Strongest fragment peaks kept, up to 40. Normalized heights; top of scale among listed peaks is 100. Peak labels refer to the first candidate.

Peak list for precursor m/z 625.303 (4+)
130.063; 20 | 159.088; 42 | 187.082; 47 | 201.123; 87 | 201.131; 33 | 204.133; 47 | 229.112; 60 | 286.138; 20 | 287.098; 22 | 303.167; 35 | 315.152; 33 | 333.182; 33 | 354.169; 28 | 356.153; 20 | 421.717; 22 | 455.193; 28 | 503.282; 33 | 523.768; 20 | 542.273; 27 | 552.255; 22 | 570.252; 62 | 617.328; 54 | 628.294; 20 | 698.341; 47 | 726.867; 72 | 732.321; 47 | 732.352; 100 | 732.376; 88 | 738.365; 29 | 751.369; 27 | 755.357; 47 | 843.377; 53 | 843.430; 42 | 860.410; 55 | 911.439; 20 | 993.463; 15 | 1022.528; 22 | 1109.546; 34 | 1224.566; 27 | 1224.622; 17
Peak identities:
- y2, 204.133
- y3, 333.182
- y5, 503.282
- y6, 617.328
- y7, 732.352
- y8, 860.410
- y20³⁺, 738.365
- b3, 286.138
- b8, 755.357
- b11, 1109.546
- y8-NH3, 843.377
- a2, 201.123
- internal DNG, 287.098
First choice: DLGQQGGVKPEEVDWQDNGLEGK
Certainty: 0.90
Not ruled out: none
Chemical formula: C106H164N30O40
Bonds covered: 9 of 22
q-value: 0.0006
From protein: Respiratory nitrate reductase 1 alpha chain (narG, P09152)
Protein positions: 743-765
Organism: Escherichia coli
Neutral mass: 2497.183 Da

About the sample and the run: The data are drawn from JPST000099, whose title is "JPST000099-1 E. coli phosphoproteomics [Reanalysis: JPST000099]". Origin (species): Escherichia coli. Sample conditions: extract: phosphopeptide enrichment. The digesting enzyme was trypsin. MS instrument: TripleTOF 5600.